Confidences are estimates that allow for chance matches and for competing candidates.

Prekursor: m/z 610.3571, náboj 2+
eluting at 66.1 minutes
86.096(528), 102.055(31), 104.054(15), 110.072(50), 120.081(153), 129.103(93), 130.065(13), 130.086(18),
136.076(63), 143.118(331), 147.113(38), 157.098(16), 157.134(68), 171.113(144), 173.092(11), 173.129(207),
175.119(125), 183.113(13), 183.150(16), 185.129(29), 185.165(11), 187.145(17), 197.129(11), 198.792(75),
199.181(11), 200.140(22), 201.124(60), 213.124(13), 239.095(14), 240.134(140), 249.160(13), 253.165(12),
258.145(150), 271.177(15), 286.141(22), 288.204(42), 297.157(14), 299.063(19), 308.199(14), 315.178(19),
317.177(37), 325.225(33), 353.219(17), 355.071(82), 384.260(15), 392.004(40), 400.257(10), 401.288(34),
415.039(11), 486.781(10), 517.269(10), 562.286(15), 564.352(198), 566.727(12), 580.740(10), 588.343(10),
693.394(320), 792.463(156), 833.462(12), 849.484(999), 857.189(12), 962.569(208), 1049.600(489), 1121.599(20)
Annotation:
y(1) 175.119
y(2) 288.204
y(3) 401.288
y(4) 564.352
y(5) 693.394
y(6) 792.463
y(7) 849.484
y(8) 962.569
y(9) 1049.600
b(2) 171.113
b(3) 258.145
y(2)-17 271.177
y(3)-17 384.260
b(3)-18 240.134
b(4)-18 353.219
a(2) 143.118
internal GV-28 129.103
internal GV 157.098
internal IS-28 173.129
internal IS-18 183.113
internal IS 201.124
internal GVE 286.141
imm. L/I 86.096
imm. E 102.055
imm. Y 136.076
Assignment: GISLGVEYLLR (near certain)
Modifications: none | Precursor error: +2.0 ppm | Intensity explained: 82% | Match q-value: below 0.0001 | Protein match: LacI family transcriptional regulator (FUT82_08970, A0A0B7GY34) | Precursor neutral mass: 1218.700 Da

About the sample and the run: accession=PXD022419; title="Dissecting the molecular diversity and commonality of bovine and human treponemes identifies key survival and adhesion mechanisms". Experimental condition: organism: Treponema phagedenis; material: cell pellet. The enzyme used for digestion was trypsin. Data were collected on Q Exactive.